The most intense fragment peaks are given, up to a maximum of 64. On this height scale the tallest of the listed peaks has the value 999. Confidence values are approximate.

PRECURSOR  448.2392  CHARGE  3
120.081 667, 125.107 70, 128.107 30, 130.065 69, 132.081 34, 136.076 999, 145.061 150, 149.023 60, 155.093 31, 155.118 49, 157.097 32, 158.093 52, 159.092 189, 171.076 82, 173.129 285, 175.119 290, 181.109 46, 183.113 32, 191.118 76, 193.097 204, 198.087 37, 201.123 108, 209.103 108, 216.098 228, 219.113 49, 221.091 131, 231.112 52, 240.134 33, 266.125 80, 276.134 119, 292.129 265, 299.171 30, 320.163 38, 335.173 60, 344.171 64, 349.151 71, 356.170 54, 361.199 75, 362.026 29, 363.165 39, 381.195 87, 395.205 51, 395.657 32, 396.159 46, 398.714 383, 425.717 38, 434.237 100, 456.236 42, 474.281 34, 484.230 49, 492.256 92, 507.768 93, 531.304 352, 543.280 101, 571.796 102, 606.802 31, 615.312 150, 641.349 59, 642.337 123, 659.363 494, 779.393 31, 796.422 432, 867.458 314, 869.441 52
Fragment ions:
  175.12 y1
  361.20 y2
  474.28 y3
  531.30 y4
  659.36 y5
  796.42 y6
  398.71 y6++
  867.46 y7
  434.24 y7++
  507.77 y8++
  571.80 y10++
  615.31 y11++
  201.12 b2
  158.09 y1-NH3
  344.17 y2-NH3
  642.34 y5-NH3
  779.39 y6-NH3
  425.72 y7-NH3++
  606.80 y11-NH3++
  183.11 b2-H2O
  240.13 b3-H2O
  173.13 a2
  145.06 internal-SG
  181.11 internal-AH-CO
  191.12 internal-AF-CO
  198.09 internal-SGA-H2O
  209.10 internal-AH
  216.10 internal-SGA
  219.11 internal-AF
  266.13 internal-HQ
  276.13 internal-GAF
  299.17 internal-QGL
  356.17 internal-FAH
  363.17 internal-SGAF
  484.23 internal-FAHQ
  120.08 Imm-F
  159.09 Imm-W
Rank 1: LSGAFAHQGLWR
Estimated probability: 99%
Other possibilities: -
Molecular formula: C62H91N19O15
Matched intensity: 66%
Bond coverage: 10 of 11
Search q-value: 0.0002
Protein: Lens fiber membrane intrinsic protein (LIM2, P20274)
Position in protein: 33-44
Organism: Bos taurus
Residues the ladder does not order: G3-A4

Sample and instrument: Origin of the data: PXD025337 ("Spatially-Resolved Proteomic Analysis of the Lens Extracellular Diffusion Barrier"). Organism(s): Bos taurus. Experimental condition: material: lens cortex (laser capture microdissected). Proteolysis was carried out with trypsin. Note that the data were acquired on Q Exactive Plus with HCD fragmentation.